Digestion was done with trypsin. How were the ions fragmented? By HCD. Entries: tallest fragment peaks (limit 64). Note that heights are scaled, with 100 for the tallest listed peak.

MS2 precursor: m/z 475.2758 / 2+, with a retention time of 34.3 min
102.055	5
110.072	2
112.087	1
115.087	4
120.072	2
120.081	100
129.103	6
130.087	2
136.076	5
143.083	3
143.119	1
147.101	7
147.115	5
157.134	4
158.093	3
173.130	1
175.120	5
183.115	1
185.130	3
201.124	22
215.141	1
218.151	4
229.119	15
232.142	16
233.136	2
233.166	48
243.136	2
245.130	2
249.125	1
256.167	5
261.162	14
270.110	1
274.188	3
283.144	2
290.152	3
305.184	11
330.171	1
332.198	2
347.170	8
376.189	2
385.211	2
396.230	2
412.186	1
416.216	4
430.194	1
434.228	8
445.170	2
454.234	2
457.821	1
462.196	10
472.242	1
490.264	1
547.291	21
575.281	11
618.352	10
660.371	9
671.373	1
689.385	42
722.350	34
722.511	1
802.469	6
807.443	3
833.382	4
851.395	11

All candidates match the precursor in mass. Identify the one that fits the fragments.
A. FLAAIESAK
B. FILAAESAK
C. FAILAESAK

A: FLAAIESAK.

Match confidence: confident
Marked peaks: 120.081 Imm-F, 233.166 a2, 689.385 y7, 201.124 y2-17, 261.162 b2, 305.184 y3, 618.352 y6, 434.228 y4, 802.469 y8, 129.103 y1-18, 102.055 Imm-E, 256.167 internal LAA, 147.115 y1, 157.134 internal LA-28, 115.087 internal AA-28, 218.151 y2, 416.216 y4-18, 143.083 internal AA, 185.130 internal LA, 243.136 internal IE, 332.198 b3, 130.087 y1-17, 385.211 internal AAIE, 215.141 internal IE-28, 330.171 internal IES, 671.373 y7-18